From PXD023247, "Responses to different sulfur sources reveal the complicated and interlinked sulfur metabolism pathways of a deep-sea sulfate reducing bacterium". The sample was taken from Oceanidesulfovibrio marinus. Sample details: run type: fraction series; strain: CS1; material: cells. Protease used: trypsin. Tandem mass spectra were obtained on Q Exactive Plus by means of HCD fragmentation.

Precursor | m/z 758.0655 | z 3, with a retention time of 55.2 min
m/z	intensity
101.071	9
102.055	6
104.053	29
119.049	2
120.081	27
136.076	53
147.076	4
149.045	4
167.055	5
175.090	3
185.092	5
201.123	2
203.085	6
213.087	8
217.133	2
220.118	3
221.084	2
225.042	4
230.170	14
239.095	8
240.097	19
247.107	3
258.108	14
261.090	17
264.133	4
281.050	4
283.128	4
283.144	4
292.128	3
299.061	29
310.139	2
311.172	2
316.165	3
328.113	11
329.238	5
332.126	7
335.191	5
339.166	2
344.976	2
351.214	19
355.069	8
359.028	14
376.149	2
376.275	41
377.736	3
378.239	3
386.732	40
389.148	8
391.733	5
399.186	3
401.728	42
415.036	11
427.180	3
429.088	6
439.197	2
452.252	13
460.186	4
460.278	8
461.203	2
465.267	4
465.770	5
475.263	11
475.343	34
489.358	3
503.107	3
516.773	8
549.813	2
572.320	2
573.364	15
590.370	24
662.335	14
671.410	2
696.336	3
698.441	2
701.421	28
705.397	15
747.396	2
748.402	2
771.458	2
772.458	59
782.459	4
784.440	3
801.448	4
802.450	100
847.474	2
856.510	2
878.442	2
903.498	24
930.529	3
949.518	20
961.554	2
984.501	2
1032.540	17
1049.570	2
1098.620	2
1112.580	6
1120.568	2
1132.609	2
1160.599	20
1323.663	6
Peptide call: [TMT6plex]-VMIQAMEQYFPDDVK[TMT6plex]
Assignment confidence: 0.99
Chemical formula: C97[13C]8H164N20[15N]2O29S2 | Theoretical neutral mass: 2271.1685 Da | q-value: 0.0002 | Neutral mass: 2271.175 Da | Residues the ladder does not order: none
Explained peaks:
| m/z | ion |
|---|---|
| 101.071 | imm. Q |
| 102.055 | imm. E |
| 104.053 | imm. M |
| 120.081 | imm. F |
| 136.076 | imm. Y |
| 175.090 | AM-CO internal |
| 185.092 | PD-CO internal |
| 203.085 | AM internal |
| 213.087 | PD internal |
| 230.170 | whole tag |
| 240.097 | EQ-H2O internal |
| 258.108 | EQ internal |
| 261.090 | ME internal |
| 264.133 | QY-CO internal |
| 292.128 | QY internal |
| 328.113 | PDD internal |
| 329.238 | b1 |
| 332.126 | AME internal |
| 376.275 | y1 |
| 389.148 | MEQ internal |
| 401.728 | y5++ |
| 427.180 | PDDV internal |
| 439.197 | QYF internal |
| 460.186 | QAME internal |
| 460.278 | b2 |
| 475.263 | y6++ |
| 475.343 | y2 |
| 573.364 | b3 |
| 590.370 | y3 |
| 701.421 | b4 |
| 705.397 | y4 |
| 772.458 | b5 |
| 784.440 | y5-H2O |
| 802.450 | y5 |
| 903.498 | b6 |
| 949.518 | y6 |
| 1032.540 | b7 |
| 1112.580 | y7 |
| 1132.609 | a8 |
| 1160.599 | b8 |
| 1323.663 | b9 |